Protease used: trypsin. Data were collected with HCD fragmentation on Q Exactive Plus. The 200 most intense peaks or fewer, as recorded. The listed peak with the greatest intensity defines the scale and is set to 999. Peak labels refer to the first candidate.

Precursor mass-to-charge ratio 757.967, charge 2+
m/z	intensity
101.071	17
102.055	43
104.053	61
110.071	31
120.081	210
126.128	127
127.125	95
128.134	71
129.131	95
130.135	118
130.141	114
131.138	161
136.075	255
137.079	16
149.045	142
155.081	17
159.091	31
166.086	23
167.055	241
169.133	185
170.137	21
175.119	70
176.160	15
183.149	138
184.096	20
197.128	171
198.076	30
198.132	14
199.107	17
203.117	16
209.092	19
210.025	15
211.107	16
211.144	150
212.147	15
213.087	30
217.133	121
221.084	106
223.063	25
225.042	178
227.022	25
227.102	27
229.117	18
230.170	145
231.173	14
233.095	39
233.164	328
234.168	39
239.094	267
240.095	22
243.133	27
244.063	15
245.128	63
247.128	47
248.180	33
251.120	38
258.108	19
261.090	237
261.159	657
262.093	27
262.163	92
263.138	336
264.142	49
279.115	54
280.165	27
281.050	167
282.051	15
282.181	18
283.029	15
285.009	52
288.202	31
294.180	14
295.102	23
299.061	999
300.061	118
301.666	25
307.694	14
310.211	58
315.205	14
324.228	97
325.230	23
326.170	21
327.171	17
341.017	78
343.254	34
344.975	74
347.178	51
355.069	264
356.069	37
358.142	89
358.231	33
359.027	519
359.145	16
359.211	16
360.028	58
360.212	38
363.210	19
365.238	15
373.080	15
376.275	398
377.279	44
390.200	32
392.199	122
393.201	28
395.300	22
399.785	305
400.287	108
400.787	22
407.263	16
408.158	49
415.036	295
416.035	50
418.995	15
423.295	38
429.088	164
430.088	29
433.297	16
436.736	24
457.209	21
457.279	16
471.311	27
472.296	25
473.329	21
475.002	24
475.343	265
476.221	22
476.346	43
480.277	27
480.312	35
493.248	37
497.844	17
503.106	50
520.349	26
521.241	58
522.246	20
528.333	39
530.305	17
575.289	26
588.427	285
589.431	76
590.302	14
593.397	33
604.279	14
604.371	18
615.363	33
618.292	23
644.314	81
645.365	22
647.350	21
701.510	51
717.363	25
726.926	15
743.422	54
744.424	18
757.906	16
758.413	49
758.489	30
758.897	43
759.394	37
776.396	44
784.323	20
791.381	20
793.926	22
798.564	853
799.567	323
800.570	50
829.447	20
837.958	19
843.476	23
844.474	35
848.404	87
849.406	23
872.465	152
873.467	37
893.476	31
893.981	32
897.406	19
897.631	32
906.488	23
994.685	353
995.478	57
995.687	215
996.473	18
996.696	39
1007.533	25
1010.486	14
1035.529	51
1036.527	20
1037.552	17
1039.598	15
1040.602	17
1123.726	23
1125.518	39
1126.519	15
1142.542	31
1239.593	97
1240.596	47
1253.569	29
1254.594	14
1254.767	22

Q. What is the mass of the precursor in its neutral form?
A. The expression (m/z − 1.00728) × 2 evaluates to 1513.919 Da.

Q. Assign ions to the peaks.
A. immonium E (102.055), immonium M (104.053), immonium F (120.081), reporter (126.128), reporter (127.125), reporter (128.134), reporter (129.131), reporter (130.135), reporter (130.141), reporter (131.138), cleaved tag (230.170), cleaved tag 13C (231.173), a2 (233.164), a2 13C (234.168), b2 (261.159), b2 13C (262.163), int. PVP (294.180), int. VPI (310.211), int. PIL (324.228), int. PIL 13C (325.230), int. EPV (326.170), int. MEP (358.142), int. MEP 13C (359.145), y1 (376.275), y1 13C (377.279), b3 (392.199), b3 13C (393.201), y5²⁺ (399.785), y5²⁺ 13C (400.287), y5²⁺ 13C2 (400.787), int. PVPI (407.263), int. FME (408.158), int. VPIL (423.295), int. MEPV (457.209), y2 (475.343), y2 13C (476.346), a4 (493.248), y7²⁺ (497.844), int. PVPIL (520.349), b4 (521.241), b4 13C (522.246), y3 (588.427), y3 13C (589.431), a5 (590.302), b5 (618.292), y4 (701.510), b6 (717.363), y5 (798.564), y5 13C (799.567), y5 13C2 (800.570), y6 (897.631), y7 (994.685), y7 13C (995.687), y7 13C2 (996.696), y8 (1123.726), y9 (1254.767)

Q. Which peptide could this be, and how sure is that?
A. LFMEPVPILVK(tmt), near certain, 99%

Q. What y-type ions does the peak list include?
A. y1, y2, y3, y4, y5, y6, y7, y8 and y9.

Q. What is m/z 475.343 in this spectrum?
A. The signal at m/z 475.343 corresponds to y2, namely the last 2 residues (VK), charge 1+.

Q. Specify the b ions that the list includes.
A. b2, b3, b4, b5 and b6.